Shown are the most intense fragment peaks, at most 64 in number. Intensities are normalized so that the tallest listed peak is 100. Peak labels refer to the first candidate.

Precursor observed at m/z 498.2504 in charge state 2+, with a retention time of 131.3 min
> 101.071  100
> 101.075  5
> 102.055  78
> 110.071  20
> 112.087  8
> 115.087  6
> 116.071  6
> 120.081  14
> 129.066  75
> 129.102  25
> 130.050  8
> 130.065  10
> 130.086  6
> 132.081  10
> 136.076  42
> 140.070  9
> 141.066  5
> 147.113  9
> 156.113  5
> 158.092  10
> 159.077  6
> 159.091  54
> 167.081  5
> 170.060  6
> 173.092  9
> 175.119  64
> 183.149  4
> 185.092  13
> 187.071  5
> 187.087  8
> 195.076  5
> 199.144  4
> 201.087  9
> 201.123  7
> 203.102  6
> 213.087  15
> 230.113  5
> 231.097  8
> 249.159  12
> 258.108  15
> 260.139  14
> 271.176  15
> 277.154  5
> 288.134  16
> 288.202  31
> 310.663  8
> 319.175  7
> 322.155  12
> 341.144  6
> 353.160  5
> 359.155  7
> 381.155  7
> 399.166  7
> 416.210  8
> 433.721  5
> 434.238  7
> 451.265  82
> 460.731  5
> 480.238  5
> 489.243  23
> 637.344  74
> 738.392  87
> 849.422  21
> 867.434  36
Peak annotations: 175.119 [y1]; 288.202 [y2]; 451.265 [y3]; 637.344 [y4]; 319.175 [y4^2+]; 738.392 [y5]; 867.434 [y6]; 129.066 [b2]; 258.108 [b3]; 359.155 [b4]; 158.092 [y1-17]; 271.176 [y2-17]; 434.238 [y3-17]; 310.663 [y4-17^2+]; 849.422 [y6-18]; 460.731 [y7-18^2+]; 341.144 [b4-18]; 101.071 [a2]; 230.113 [a3]; 489.243 [precursor-18^2+]; 173.092 [AE-28 internal]; 201.087 [AE internal]; 203.102 [ET-28 internal]; 213.087 [ET-18 internal]; 231.097 [ET internal]; 249.159 [YL-28 internal]; 260.139 [TW-28 internal]; 277.154 [YL internal]; 288.134 [TW internal]; 102.055 [imm(E)]; 112.087 [imm(R-17)]; 136.076 [imm(Y)]; 159.091 [imm(W)]
Potential peptides:
1. GAETWYLR | 0.99
PTMs: none | Molecular formula: C46H66N12O13 | Theoretical neutral mass: 994.4872 Da | Intensity explained: 79% | Organism: Brugia malayi

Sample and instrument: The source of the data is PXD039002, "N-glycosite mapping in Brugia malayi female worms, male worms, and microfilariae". The analysed material came from Brugia malayi. Experimental condition: material: whole worms; time: adult male; treatment: PNGase F deglycosylation in 18O water; extract: total tryptic peptides (no enrichment). Protein digestion was performed with trypsin. Spectra were acquired on Q Exactive.